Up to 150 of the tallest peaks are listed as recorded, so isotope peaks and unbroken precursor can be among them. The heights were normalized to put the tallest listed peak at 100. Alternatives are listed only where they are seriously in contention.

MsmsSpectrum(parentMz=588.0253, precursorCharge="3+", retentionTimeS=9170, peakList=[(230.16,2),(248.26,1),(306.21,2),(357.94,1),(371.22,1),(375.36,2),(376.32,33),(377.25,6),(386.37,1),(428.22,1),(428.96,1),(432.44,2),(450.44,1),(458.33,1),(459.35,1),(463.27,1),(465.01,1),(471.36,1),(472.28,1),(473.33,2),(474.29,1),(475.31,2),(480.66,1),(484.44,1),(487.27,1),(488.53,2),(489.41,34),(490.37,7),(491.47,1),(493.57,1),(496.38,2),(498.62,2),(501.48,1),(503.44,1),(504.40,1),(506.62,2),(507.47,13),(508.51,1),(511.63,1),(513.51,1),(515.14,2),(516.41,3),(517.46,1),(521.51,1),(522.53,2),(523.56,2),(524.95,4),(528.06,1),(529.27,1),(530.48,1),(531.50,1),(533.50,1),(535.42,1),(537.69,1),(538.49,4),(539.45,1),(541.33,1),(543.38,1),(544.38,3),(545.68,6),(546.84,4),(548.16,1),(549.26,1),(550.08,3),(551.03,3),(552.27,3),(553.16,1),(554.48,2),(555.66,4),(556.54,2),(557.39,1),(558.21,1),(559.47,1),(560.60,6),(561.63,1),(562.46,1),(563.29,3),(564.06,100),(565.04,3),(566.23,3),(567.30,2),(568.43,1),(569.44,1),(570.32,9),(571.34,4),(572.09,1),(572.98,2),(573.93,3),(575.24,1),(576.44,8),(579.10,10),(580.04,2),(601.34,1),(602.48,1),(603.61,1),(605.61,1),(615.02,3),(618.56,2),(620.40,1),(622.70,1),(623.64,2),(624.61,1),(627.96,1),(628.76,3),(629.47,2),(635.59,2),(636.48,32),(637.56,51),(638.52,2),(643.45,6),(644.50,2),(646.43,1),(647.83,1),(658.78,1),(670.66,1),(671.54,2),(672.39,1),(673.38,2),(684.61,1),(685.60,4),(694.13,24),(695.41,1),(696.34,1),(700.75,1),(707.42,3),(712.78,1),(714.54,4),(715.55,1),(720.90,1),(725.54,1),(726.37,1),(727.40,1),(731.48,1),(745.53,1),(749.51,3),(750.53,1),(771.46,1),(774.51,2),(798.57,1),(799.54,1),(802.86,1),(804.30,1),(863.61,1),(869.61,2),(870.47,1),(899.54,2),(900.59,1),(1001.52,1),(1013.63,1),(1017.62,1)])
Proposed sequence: (tmt)-SQVVAGQNLFIK(tmt)
ID confidence: 99%
Other candidates: nothing close
Formula: C75[13C]8H138N18[15N]2O21
Calculated mass: 1761.0554 Da
Mass error: -0.8 ppm
Explained intensity: 60%
Bond coverage: 8 of 11
Protein match: Stefin-3 (Stfa3, P35173)
Organism: Mus musculus
Matched peaks: b9²⁺ at 564.06, b10²⁺ at 637.56, y2 at 489.41, y1 at 376.32, y3 at 636.48, b11²⁺ at 694.13, b8²⁺ at 507.47, y2 M+1 at 490.37, b4 at 643.45, y8²⁺ at 560.60, b5 at 714.54, y7²⁺ at 524.95, b3 at 544.38, y4 at 749.51, y4²⁺ at 375.36, b7 at 899.54, y3-H2O at 618.56, b4 M+1 at 644.50, b5 M+1 at 715.55, y4 M+1 at 750.53, b7 M+1 at 900.59

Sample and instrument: Sample: Mus musculus. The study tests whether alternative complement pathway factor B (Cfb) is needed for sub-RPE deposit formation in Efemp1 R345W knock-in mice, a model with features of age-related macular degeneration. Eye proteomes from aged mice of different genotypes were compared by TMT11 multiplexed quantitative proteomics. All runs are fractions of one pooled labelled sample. Protease for the digest: trypsin. Acquisition: CID on Orbitrap Fusion Lumos. Fragment masses are of low resolution, good to about 0.5 m/z.